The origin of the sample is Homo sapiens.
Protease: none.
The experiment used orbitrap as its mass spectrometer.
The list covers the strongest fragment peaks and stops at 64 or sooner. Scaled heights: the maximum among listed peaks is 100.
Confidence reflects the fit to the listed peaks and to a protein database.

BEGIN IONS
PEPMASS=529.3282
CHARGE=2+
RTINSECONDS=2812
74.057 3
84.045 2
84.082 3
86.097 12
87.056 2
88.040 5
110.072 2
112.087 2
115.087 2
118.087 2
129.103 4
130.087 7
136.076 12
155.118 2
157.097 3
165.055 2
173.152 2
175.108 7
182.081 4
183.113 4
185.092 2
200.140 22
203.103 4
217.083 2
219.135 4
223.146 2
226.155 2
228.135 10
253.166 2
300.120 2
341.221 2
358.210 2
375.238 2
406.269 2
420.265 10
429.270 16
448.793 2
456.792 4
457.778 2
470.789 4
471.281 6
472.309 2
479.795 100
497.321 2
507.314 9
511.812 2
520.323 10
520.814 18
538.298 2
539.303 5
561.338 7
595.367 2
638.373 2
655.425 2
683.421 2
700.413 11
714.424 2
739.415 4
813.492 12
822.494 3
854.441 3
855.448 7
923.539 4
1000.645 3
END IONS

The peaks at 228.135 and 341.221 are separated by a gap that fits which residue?
For a gap of 113.086, the match is leucine or isoleucine (L/I), with residue mass 113.084.

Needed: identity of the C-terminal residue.
Valine (V).

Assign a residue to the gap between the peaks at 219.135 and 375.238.
For a gap of 156.103, the match is arginine (R), with residue mass 156.101.

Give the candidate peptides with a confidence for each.
NLIRSVRTV
Conf.: 0.99
Next best: none

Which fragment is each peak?
86.097 (imm L/I), 87.056 (a1+), 112.087 (imm R-NH3), 118.087 (y1+), 200.140 (a2+), 219.135 (y2+), 228.135 (b2+), 341.221 (b3+), 358.210 (y3-NH3+), 375.238 (y3+), 420.265 (b7++), 470.789 (b8++), 472.309 (y8++), 497.321 (b4+), 520.323 (prec-H2O++), 520.814 (prec-NH3++), 561.338 (y5+), 655.425 (a6+), 683.421 (b6+), 700.413 (y6-NH3+), 813.492 (y7-NH3+), 822.494 (b7-NH3+), 923.539 (b8-NH3+)

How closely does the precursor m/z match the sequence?
The mass error is +1.4 ppm, as the calculated m/z is 529.3275.

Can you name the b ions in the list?
b2, b3, b4, b6, b7 and b8.